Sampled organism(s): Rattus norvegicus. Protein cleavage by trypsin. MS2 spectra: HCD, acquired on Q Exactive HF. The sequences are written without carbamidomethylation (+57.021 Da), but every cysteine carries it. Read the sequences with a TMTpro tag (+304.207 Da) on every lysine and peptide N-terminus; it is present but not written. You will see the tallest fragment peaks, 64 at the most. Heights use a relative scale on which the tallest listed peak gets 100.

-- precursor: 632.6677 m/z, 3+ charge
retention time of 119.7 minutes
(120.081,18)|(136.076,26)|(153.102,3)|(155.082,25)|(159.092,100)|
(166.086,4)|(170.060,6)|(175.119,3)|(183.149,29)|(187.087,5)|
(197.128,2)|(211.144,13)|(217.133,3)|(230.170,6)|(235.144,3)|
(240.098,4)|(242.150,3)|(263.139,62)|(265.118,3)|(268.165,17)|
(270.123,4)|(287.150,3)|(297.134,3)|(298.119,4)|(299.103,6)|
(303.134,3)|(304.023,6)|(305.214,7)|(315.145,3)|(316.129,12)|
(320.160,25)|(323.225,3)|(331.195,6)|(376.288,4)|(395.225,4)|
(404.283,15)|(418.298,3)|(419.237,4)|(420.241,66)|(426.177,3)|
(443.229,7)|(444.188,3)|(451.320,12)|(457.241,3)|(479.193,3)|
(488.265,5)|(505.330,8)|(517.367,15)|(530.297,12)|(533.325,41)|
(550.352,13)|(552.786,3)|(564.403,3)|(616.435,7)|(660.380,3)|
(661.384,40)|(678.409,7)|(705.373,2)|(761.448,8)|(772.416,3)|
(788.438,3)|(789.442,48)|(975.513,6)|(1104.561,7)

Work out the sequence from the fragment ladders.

Precursor m/z 632.6677 at 3+ works out to 1894.981 Da neutral mass.

For the y series, read from the C-terminus and start from water plus a proton (19.018):
y1 166.086: +147.068 = F
y2 263.139: +97.053 = P
y3 320.160: +57.021 = G
y5 530.297: +210.137 = a gap that could be L/I + P
From the final y ion to the full peptide (MH+): 1365.69 = an open gap

b-ion series, N-terminus onward, starting at 1.007 (a proton):
b1 420.241: +419.234 = D with the terminal +304.21
b2 533.325: +113.084 = L/I
b3 661.384: +128.059 = Q
b4 789.442: +128.058 = Q
b5 975.513: +186.071 = W
b6 1104.561: +129.048 = E

Between the cleavages of b 1104.561 and y 530.297, by the precursor mass: 262.14 = a gap that could be V + Y

From these steps alone: DLQQWE[262.14][210.137]GPF. L stands for leucine or isoleucine, which have the same mass.

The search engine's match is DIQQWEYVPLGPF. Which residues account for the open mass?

262.14: YV, 262.132 by calculation
210.137: PL, 210.137 by calculation
Its calculated mass is 1894.979 Da, and the precursor gives 1894.981.

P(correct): 0.99
Fragment assignments:
120.081	imm F
136.076	imm Y
155.082	int GP
159.092	imm W
166.086	y1
183.149	int PL-CO
197.128	int VP
211.144	int PL
242.150	int IQ
263.139	y2
268.165	int PLG
287.150	int QW-CO
298.119	int WE-H2O
305.214	intact tag
315.145	int QW
316.129	int WE
320.160	y3
420.241	b1
426.177	int QWE-H2O
444.188	int QWE
479.193	int WEY
505.330	a2
530.297	y5
533.325	b2
661.384	b3
761.448	a4
772.416	b4-NH3
789.442	b4
975.513	b5
1104.561	b6